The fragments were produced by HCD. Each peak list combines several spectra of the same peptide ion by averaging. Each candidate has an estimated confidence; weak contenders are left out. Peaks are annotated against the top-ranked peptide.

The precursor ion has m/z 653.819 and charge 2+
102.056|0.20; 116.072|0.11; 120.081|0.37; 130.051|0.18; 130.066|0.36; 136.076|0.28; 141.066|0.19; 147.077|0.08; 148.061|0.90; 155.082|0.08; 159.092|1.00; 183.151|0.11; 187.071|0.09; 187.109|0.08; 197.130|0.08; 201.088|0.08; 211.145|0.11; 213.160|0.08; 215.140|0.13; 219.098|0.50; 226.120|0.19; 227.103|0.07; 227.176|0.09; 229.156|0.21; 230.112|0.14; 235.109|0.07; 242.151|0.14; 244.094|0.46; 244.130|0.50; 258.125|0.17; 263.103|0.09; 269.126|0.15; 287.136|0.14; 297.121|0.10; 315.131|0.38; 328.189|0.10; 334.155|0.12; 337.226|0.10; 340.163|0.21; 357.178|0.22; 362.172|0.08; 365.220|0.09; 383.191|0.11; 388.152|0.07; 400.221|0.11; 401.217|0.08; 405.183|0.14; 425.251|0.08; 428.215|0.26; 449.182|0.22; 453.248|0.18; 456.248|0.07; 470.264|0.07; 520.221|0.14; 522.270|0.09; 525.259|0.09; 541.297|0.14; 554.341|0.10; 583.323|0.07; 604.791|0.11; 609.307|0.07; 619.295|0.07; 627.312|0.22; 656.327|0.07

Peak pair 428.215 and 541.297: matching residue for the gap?
A difference of 113.082 is observed; it matches leucine or isoleucine (L/I), residue mass 113.084.

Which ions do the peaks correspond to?
148.061 -> y1, 219.098 -> y2, 405.183 -> y3, 187.071 -> b2, 244.094 -> b3, 315.131 -> b4, 428.215 -> b5, 541.297 -> b6, 130.051 -> y1-H2O, 201.088 -> y2-H2O, 297.121 -> b4-H2O, 287.136 -> a4, 400.221 -> a5, 213.160 -> internal LV, 227.176 -> internal IL, 235.109 -> internal DF-CO, 242.151 -> internal GAI, 258.125 -> internal WA, 263.103 -> internal DF, 328.189 -> internal LVD, 334.155 -> internal FW, 357.178 -> internal DGAI, 362.172 -> internal VDF, 449.182 -> internal DFW, 520.221 -> internal DFWA, 102.056 -> imm. E, 120.081 -> imm. F, 159.092 -> imm. W

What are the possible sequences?
ADGAILVDFWAE, very strong, 99%

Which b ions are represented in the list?
b2, b3, b4, b5 and b6.

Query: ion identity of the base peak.
m/z: 159.092 | Ion: imm. W | Description: the immonium ion of tryptophan